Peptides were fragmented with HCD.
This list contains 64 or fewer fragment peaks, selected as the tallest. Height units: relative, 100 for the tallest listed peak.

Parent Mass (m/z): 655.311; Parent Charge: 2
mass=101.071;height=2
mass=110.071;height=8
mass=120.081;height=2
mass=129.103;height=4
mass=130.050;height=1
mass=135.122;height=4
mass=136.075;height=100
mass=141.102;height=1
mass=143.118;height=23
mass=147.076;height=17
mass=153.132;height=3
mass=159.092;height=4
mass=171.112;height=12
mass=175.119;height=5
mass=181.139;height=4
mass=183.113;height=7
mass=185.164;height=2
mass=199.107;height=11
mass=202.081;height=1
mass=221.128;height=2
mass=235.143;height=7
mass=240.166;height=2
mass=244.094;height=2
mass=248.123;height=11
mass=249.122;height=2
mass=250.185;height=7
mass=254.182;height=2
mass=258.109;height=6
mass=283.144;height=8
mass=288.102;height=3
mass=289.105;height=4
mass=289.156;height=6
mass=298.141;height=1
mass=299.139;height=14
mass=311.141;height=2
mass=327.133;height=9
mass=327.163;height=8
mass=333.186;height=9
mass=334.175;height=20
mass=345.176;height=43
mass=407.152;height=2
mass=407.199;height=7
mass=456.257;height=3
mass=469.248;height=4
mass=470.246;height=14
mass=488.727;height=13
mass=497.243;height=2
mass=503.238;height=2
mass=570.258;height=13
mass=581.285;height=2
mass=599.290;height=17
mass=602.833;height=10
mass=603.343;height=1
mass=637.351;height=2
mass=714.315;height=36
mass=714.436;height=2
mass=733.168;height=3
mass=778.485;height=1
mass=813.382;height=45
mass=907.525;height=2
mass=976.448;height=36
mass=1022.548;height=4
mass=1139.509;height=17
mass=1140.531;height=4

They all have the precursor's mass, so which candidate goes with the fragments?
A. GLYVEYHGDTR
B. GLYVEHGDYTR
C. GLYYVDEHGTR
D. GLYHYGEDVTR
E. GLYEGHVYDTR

GLYYVDEHGTR, candidate C. Totals of matched b and y ions: 7 for A, 7 for B, 14 for C, 7 for D and 8 for E.

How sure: almost certain
Annotation:
175.119 y1
333.186 y3
470.246 y4
599.290 y5
714.315 y6
813.382 y7
407.199 y7^2+
976.448 y8
488.727 y8^2+
1139.509 y9
570.258 y9^2+
171.112 b2
334.175 b3
497.243 b4
143.118 a2
299.139 internal YY-CO
327.133 internal YY
110.071 imm. H
136.075 imm. Y